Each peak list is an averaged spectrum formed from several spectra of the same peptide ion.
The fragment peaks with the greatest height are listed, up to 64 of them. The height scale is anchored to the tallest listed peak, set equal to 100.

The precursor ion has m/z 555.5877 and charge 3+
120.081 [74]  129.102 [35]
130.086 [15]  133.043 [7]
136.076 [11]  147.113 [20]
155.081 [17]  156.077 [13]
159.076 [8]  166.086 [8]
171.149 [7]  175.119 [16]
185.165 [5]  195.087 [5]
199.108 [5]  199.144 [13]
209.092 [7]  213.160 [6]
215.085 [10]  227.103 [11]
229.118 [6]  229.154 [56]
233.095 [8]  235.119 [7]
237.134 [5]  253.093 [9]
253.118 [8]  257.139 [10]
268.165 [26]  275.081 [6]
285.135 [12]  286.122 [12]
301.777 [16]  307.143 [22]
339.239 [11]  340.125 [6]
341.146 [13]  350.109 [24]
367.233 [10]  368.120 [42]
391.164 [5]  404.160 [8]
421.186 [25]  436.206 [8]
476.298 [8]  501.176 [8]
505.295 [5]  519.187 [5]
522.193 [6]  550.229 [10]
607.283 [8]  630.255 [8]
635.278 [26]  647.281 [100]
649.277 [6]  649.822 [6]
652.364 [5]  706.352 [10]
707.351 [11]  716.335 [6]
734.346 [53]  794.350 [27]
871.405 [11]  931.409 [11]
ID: DDHPGLVHFPENC(+57.02)K [very strong, 99%]
Chemical formula: C72H105N21O23S
Calculated mass: 1663.7413 Da
Matched intensity: 74%
Cleavages seen: 10 of 13
Organism: Escherichia coli
Order not fixed by the main ion series: D1-H3, P4-G5
Fragment annotation:
y5	647.281
imm(F)	120.081
b7	734.346
b3	368.120
y1-18	129.102
y6	794.350
internal PGL	268.165
b6	635.278
y3	421.186
b3-18	350.109
y2	307.143
y1	147.113
internal PG	155.081
y1-17	130.086
internal PEN	341.146
internal HF	285.135
internal PE	227.103
y7	931.409
b8	871.405
y4	550.229
a7	706.352
internal PGLV	367.233
internal HF-28	257.139
internal DH	253.093
b8(2+)	436.206
y3-17	404.160
a6	607.283
internal PENC(+57.02)	501.176
y5-17	630.255
internal PE-18	209.092
internal HP	235.119
imm(C(cam))	133.043
internal LV	213.160
b7-18	716.335
a3	340.125
internal NC(+57.02)	275.081
b5	522.193
internal PE-28	199.108
internal VH	237.134
internal LV-28	185.165

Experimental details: Taxonomy: Escherichia coli. The experiment used HCD for fragmentation.